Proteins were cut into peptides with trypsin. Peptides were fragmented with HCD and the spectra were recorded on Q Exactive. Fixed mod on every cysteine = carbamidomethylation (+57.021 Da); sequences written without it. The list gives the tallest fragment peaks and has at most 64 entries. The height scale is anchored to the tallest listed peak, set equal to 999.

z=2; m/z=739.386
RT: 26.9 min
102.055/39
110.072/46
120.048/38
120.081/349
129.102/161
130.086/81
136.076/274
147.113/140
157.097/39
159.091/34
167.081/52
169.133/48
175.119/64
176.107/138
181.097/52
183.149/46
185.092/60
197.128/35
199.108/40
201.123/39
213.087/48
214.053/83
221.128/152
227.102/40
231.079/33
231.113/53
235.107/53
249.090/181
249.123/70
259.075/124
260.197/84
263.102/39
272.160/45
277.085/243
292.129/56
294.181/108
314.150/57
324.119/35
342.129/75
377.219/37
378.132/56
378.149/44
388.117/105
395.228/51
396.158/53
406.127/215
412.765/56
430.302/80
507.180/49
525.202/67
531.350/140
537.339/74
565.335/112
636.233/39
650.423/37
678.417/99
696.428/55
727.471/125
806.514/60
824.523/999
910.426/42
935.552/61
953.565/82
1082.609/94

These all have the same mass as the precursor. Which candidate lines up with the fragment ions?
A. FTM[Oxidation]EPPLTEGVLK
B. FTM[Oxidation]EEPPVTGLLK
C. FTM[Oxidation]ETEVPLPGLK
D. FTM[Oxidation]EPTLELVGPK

Best fit: B
Matched b and y ions per candidate: 7 for A, 12 for B, 7 for C and 6 for D.

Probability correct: 99%
Peak assignments:
- imm(E), 102.06
- imm(F), 120.08
- y1-H2O, 129.10
- y1-NH3, 130.09
- y1, 147.11
- internal PV-CO, 169.13
- internal PV, 197.13
- internal EP-CO, 199.11
- internal VT, 201.12
- a2, 221.13
- internal EP, 227.10
- internal TM[Oxidation]-H2O, 231.08
- b2-H2O, 231.11
- internal TM[Oxidation], 249.09
- b2, 249.12
- internal M[Oxidation]E-H2O, 259.08
- y2, 260.20
- internal TGL, 272.16
- internal M[Oxidation]E, 277.09
- internal PPV, 294.18
- internal TM[Oxidation]E, 378.13
- b3-H2O, 378.15
- internal M[Oxidation]EE-H2O, 388.12
- internal PPVT, 395.23
- b3, 396.16
- internal M[Oxidation]EE, 406.13
- y8++, 412.77
- y4, 430.30
- b4, 525.20
- y5, 531.35
- internal PPVTGL, 565.34
- b5-H2O, 636.23
- y7, 727.47
- y8-H2O, 806.51
- y8, 824.52
- y9-H2O, 935.55
- y9, 953.57
- y10, 1082.61